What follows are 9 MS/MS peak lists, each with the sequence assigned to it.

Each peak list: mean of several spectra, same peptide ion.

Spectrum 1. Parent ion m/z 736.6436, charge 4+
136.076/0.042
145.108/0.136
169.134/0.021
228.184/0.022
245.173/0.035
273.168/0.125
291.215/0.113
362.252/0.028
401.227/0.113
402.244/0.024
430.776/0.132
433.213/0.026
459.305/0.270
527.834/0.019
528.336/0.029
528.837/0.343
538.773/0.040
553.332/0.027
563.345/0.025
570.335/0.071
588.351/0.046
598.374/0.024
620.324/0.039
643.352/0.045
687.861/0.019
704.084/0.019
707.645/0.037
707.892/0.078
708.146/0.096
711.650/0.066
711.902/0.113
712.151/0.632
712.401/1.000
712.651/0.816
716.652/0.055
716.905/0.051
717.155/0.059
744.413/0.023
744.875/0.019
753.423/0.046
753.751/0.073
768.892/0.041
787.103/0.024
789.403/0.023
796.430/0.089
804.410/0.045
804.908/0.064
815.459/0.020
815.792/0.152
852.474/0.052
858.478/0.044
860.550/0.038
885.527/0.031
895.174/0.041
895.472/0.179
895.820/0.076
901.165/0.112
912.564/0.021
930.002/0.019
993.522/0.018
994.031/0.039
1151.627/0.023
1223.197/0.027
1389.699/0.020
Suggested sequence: [iTRAQ4plex]-QQPYQMRPSLYALS[Phospho]PVK[iTRAQ4plex]EPAK[iTRAQ4plex]
Confidence: almost certain, 99%
Calculated mass: 2942.5455 Da
Bond coverage: 12 of 20
Protein: Synaptopodin (Synpo, Q8CC35)
Position in protein: 792-812
Annotated peaks:
136.076: immonium Y
145.108: intact tag
245.173: a(1)
273.168: b(1)
291.215: y(1)
362.252: y(2)
401.227: b(2)
430.776: y(5)^2
459.305: y(3)
528.837: y(7)^2
538.773: b(7)^2
563.345: y(8)-98^2
570.335: y(4)-18
588.351: y(4)
598.374: int PVK[iTRAQ4plex]E
712.151: precursor-98^4
712.401: precursor-98^4 M+1
712.651: precursor-98^4 M+2
768.892: b(11)^2
789.403: b(5)
804.410: b(12)^2
804.908: b(12)^2 M+1
860.550: y(5)
885.527: y(14)-98^2
895.472: b(14)-98^2
993.522: b(16)-98^2
994.031: b(16)-98^2 M+1

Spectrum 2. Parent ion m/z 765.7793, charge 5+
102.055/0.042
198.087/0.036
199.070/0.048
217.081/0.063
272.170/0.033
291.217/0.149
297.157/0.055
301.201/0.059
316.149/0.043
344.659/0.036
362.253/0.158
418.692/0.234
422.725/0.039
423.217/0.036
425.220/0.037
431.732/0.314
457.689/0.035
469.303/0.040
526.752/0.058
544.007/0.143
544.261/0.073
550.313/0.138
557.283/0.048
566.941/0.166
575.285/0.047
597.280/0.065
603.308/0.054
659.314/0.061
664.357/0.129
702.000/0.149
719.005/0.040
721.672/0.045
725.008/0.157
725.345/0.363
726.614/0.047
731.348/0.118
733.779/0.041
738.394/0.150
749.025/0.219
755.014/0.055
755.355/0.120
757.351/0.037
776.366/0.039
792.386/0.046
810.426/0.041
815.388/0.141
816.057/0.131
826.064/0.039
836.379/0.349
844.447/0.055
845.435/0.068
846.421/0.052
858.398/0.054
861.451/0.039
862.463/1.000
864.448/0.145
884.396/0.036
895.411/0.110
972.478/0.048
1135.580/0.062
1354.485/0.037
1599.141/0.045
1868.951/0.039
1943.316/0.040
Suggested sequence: [iTRAQ4plex]-RVS[Phospho]GPDPK[iTRAQ4plex]PGSNC[Carbamidomethyl]SPAQSALSEVSSVPTNGMAK[iTRAQ4plex]
Confidence: highly likely, 85%
Calculated mass: 3823.8600 Da
Bond coverage: 11 of 32
Protein: Ubiquitin-like modifier-activating enzyme 1 (Uba1, Q02053)
Position in protein: 11-43
Annotated peaks:
102.055: immonium E
199.070: int SE-18
217.081: int SE
291.217: y(1)
297.157: int PAQ
316.149: int SEV
362.253: y(2)
418.692: b(6)^2
422.725: y(7)-18^2
423.217: y(7)-17^2
431.732: y(7)^2
469.303: b(3)-98
550.313: y(4)
603.308: b(8)^2
659.314: b(16)^3
664.357: y(5)
702.000: b(17)^3
738.394: b(6)-98
792.386: b(20)^3
836.379: b(6)
844.447: y(7)-18
845.435: y(7)-17
861.451: y(16)^2
862.463: y(7)
895.411: b(14)-18^2
1135.580: y(10)

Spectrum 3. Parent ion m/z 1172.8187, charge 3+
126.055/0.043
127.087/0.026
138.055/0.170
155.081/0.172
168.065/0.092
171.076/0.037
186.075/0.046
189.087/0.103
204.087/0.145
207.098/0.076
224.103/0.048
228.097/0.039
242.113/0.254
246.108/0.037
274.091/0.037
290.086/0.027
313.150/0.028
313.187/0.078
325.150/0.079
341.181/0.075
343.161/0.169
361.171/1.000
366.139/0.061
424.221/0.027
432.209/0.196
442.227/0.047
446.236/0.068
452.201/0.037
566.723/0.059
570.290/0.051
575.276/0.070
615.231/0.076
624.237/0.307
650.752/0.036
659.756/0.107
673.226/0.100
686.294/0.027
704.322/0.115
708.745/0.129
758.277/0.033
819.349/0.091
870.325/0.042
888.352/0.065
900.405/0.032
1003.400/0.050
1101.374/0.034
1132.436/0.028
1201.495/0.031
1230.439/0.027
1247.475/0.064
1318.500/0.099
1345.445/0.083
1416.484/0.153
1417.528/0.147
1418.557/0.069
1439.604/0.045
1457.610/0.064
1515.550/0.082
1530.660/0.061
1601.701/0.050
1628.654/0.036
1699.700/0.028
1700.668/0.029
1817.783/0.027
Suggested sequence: [iTRAQ4plex]-ATEEEDS[Phospho]DEDAVLAPSGVTGAGTGDEGDGQAPGST
Confidence: highly likely, 90%
Calculated mass: 3515.4343 Da
Bond coverage: 12 of 34
Protein: Ran-binding protein 3 (Ranbp3, Q9CT10)
Position in protein: 457-491
Annotated peaks:
127.087: int PG-28
155.081: int PG
189.087: y(2)-18
207.098: y(2)
224.103: int PSG-18
242.113: int PSG
246.108: y(3)-18
313.150: int APSG
341.181: int PSGV
343.161: y(4)-18
361.171: y(4)
432.209: y(5)
442.227: int PSGVT
446.236: b(3)
575.276: b(4)
704.322: b(5)
819.349: b(6)
1003.400: b(8)-98
1101.374: b(8)
1132.436: b(9)-98
1247.475: b(10)-98
1318.500: b(11)-98
1345.445: b(10)
1416.484: b(11)
1515.550: b(12)
1530.660: b(13)-98
1601.701: b(14)-98
1817.783: y(21)

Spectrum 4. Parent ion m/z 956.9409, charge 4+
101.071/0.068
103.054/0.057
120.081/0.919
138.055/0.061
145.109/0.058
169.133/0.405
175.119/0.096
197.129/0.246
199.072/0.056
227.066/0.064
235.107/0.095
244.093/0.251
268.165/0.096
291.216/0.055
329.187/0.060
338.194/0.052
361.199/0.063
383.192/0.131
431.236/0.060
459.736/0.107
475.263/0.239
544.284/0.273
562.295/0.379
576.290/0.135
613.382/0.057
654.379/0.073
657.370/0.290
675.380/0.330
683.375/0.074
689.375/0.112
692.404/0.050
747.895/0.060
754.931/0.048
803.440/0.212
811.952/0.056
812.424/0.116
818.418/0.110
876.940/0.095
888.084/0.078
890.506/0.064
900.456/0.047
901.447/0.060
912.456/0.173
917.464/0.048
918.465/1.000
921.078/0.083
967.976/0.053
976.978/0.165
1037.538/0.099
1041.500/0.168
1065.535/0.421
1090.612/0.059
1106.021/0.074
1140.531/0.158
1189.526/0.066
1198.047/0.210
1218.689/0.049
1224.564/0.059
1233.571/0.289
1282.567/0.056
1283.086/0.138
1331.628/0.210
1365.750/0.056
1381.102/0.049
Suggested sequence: [iTRAQ4plex]-TTQSLQDFPVADS[Phospho]EEEAEEEFQK[iTRAQ4plex]ELSQWR
Confidence: almost certain, 99%
Calculated mass: 3823.7346 Da
Bond coverage: 21 of 28
Protein: Tuftelin-interacting protein 11 (Tfip11, Q9ERA6)
Position in protein: 199-227
Annotated peaks:
101.071: immonium Q
120.081: immonium F
145.109: intact tag
169.133: int PV-28
175.119: y(1)
197.129: int PV
244.093: int QD
268.165: int PVA
329.187: int QSL
361.199: y(2)
383.192: int PVAD
475.263: b(3)
544.284: b(4)-18
562.295: b(4)
576.290: y(4)
657.370: b(5)-18
675.380: b(5)
683.375: y(9)^2
689.375: y(5)
747.895: y(10)^2
803.440: b(6)
812.424: y(11)^2
818.418: y(6)
876.940: y(12)^2
900.456: b(7)-18
901.447: b(7)-17
912.456: y(13)^2
918.465: b(7)
967.976: y(14)-18^2
976.978: y(14)^2
1037.538: a(8)
1041.500: y(15)^2
1065.535: b(8)
1090.612: y(7)
1106.021: y(16)^2
1140.531: y(17)-98^2
1189.526: y(17)^2
1198.047: y(18)-98^2
1233.571: y(19)-98^2
1331.628: y(21)-98^2
1365.750: y(9)

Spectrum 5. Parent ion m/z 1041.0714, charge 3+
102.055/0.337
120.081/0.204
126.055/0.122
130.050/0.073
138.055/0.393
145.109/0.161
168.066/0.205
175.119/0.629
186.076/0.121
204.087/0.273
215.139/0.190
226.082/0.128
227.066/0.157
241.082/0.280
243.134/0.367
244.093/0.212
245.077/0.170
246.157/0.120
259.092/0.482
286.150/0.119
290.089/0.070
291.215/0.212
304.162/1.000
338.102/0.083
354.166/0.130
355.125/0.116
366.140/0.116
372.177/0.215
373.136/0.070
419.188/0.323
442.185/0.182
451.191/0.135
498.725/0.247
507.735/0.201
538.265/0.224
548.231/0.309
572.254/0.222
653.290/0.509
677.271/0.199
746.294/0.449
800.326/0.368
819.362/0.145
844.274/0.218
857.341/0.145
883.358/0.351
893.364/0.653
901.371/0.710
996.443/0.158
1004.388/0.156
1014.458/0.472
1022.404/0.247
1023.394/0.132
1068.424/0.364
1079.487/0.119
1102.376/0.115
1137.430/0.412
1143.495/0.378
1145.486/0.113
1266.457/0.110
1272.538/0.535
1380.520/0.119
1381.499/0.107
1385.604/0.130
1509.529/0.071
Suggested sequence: [iTRAQ4plex]-TYEDM[Oxidation]TLEELEENEDEFS[Phospho]EEDER
Confidence: almost certain, 99%
Calculated mass: 3120.1924 Da
Bond coverage: 14 of 22
Protein: Phosducin-like protein 3 (Pdcl3, Q8BVF2)
Position in protein: 48-70
Annotated peaks:
102.055: immonium E
120.081: immonium F
145.109: intact tag
175.119: y(1)
215.139: int TL
226.082: int EN-18
227.066: int ED-18
241.082: int EE-18
243.134: int LE
244.093: int EN
245.077: int ED
246.157: b(1)
259.092: int EE
286.150: y(2)-18
304.162: y(2)
354.166: int LEE-18
355.125: int EEN-18
372.177: int LEE
373.136: int EEN
419.188: y(3)
538.265: b(3)
548.231: y(4)
653.290: b(4)
677.271: y(5)
746.294: y(6)-98
800.326: b(5)
844.274: y(6)
883.358: b(6)-18
893.364: y(7)-98
901.371: b(6)
996.443: b(7)-18
1014.458: b(7)
1022.404: y(8)-98
1023.394: y(8)-98 M+1
1079.487: b(8)-64
1102.376: y(8)-18
1137.430: y(9)-98
1143.495: b(8)
1272.538: b(9)
1380.520: y(11)-98

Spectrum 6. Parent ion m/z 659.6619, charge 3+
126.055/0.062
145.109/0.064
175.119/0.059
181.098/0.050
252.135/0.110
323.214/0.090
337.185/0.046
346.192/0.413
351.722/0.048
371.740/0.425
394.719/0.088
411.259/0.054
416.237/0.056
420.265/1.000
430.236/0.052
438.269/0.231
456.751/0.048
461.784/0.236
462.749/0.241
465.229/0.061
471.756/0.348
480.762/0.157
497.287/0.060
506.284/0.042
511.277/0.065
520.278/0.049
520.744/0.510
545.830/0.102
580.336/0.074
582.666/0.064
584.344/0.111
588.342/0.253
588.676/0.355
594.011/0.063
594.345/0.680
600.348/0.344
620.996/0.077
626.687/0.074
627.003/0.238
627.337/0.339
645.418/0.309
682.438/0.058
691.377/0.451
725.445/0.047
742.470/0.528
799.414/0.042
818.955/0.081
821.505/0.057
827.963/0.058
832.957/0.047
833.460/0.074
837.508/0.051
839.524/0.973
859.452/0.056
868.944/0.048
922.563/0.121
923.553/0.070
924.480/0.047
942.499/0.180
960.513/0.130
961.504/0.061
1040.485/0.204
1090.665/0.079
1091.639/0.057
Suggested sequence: [iTRAQ4plex]-HRPSS[Phospho]PAT[Phospho]PPPK[iTRAQ4plex]TR
Confidence: highly likely, 95%
Calculated mass: 1975.9638 Da
Bond coverage: 5 of 13
Protein: Serine/arginine repetitive matrix protein 1 (Srrm1, Q52KI8)
Position in protein: 397-410
Annotated peaks:
145.109: intact tag
175.119: y(1)
323.214: y(4)^2
346.192: b(5)-98^2
371.740: y(5)^2
394.719: b(6)-98^2
411.259: y(6)-18^2
420.265: y(6)^2
430.236: b(7)-98^2
438.269: b(2)
461.784: y(7)-98^2
520.744: b(8)-98^2
545.830: y(9)-98^2
627.003: precursor-98^3
627.337: precursor-98^3 M+1
645.418: y(4)
691.377: b(5)-98
725.445: y(5)-17
742.470: y(5)
799.414: y(13)-98^2
821.505: y(6)-18
839.524: y(6)
922.563: y(7)-98
923.553: y(7)-98 M+1
1040.485: b(8)-98

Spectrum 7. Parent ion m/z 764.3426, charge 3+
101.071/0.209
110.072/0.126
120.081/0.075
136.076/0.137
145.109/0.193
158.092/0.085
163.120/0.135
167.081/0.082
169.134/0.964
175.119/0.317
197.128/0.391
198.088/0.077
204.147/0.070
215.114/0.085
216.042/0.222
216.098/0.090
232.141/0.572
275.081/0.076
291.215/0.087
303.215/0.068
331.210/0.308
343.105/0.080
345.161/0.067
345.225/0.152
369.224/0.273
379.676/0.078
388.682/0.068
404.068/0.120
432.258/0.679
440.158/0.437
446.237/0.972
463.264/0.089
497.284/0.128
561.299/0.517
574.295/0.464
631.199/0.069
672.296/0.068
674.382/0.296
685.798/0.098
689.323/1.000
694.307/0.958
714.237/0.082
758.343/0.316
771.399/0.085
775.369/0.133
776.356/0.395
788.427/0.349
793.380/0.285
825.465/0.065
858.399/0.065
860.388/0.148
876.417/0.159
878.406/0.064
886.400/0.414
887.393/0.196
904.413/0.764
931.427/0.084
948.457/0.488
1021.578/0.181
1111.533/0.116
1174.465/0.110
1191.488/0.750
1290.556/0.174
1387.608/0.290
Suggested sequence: [iTRAQ4plex]-SVDQDSQPVY[Phospho]C[Carbamidomethyl]NLESLGR
Confidence: almost certain, 99%
Calculated mass: 2290.0059 Da
Bond coverage: 16 of 17
Protein: Leucine-rich repeat-containing protein 25 (Lrrc25, Q8K1T1)
Position in protein: 280-297
Annotated peaks:
101.071: immonium Q
136.076: immonium Y
145.109: intact tag
158.092: y(1)-17
169.134: int PV-28
175.119: y(1)
197.128: int PV
198.088: int SQ-18
204.147: a(1)
215.114: y(2)-17
216.042: immonium Y(ph)
216.098: int SQ
232.141: b(1)
275.081: int C[Carbamidomethyl]N
303.215: a(2)
331.210: b(2)
343.105: int VY[Phospho]
345.225: y(3)
404.068: int Y[Phospho]C[Carbamidomethyl]
432.258: y(4)
440.158: int PVY[Phospho]
446.237: b(3)
561.299: y(5)
574.295: b(4)
631.199: int Y[Phospho]C[Carbamidomethyl]NL
672.296: b(5)-17
674.382: y(6)
685.798: y(11)-17^2
689.323: b(5)
694.307: y(11)^2
714.237: int PVY[Phospho]C[Carbamidomethyl]N
758.343: y(12)^2
771.399: y(7)-17
776.356: b(6)
788.427: y(7)
876.417: a(7)
886.400: b(7)-18
887.393: b(7)-17
904.413: b(7)
931.427: y(8)-17
948.457: y(8)
1174.465: y(9)-17
1191.488: y(9)
1290.556: y(10)
1387.608: y(11)

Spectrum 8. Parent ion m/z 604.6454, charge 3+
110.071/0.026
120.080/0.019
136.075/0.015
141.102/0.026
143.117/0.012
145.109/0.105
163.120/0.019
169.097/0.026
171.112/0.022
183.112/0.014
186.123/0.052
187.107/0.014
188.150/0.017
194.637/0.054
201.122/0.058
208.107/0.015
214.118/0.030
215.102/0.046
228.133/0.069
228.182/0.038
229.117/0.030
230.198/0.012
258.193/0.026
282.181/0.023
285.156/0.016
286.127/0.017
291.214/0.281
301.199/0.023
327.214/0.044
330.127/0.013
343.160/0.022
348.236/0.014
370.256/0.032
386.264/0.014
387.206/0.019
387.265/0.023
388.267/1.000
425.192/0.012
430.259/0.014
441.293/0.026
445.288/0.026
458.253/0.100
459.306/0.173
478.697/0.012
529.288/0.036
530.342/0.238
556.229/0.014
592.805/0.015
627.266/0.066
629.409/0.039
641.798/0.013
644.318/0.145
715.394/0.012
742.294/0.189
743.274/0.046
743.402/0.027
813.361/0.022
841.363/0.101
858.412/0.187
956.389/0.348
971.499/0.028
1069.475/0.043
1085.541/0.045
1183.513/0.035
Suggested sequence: [iTRAQ4plex]-IS[Phospho]MADVDLNVAAPK[iTRAQ4plex]
Confidence: almost certain, 99%
Calculated mass: 1810.9144 Da
Bond coverage: 13 of 13
Annotated peaks:
141.102: int AP-28
143.117: int VA-28
145.109: intact tag
169.097: int AP
171.112: int VA
186.123: y(2)-17^2
187.107: int DV-28
194.637: y(2)^2
201.122: int DL-28
214.118: int NV
215.102: int DV
228.133: int LN
229.117: int DL
230.198: a(1)
258.193: b(1)
285.156: int NVA
291.214: y(1)
327.214: b(2)-98
330.127: int DVD
343.160: int DLN
370.256: y(2)-18
388.267: y(2)
425.192: b(2)
441.293: y(3)-18
458.253: b(3)-98
459.306: y(3)
529.288: b(4)-98
530.342: y(4)
556.229: b(3)
627.266: b(4)
629.409: y(5)
644.318: b(5)-98
742.294: b(5)
813.361: a(6)
841.363: b(6)
858.412: b(7)-98
956.389: b(7)
971.499: b(8)-98
1069.475: b(8)
1085.541: b(9)-98
1183.513: b(9)

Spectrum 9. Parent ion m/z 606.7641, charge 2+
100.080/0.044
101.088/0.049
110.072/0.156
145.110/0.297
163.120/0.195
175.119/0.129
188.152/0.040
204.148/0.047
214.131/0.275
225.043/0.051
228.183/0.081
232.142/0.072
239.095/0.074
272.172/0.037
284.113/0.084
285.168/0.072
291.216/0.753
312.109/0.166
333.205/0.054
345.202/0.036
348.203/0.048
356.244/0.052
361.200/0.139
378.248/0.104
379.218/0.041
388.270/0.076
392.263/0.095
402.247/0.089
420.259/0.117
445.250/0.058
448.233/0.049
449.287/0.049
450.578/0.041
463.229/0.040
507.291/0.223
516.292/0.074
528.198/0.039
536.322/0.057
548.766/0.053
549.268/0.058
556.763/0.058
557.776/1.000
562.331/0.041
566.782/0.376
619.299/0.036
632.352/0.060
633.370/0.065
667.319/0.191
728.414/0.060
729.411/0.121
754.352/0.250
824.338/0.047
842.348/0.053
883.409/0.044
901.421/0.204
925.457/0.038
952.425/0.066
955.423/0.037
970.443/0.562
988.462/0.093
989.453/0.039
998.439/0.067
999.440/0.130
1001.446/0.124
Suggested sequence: [iTRAQ4plex]-S[Phospho]FSC[Carbamidomethyl]SEK[iTRAQ4plex]
Confidence: almost certain, 99%
Calculated mass: 1211.5137 Da
Bond coverage: 6 of 6
Protein: Rho guanine nucleotide exchange factor 17 (Arhgef17, Q80U35)
Position in protein: 538-544
Annotated peaks:
145.110: intact tag
284.113: a(1)
291.216: y(1)
312.109: b(1)
361.200: b(2)-98
402.247: y(2)-18
420.259: y(2)
448.233: b(3)-98
507.291: y(3)
528.198: b(3)-18
557.776: precursor-98^2
667.319: y(4)
754.352: y(5)
824.338: b(6)-98
883.409: y(6)-18
901.421: y(6)

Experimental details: Sampled organism(s): Mus musculus. Fragmentation was done with HCD.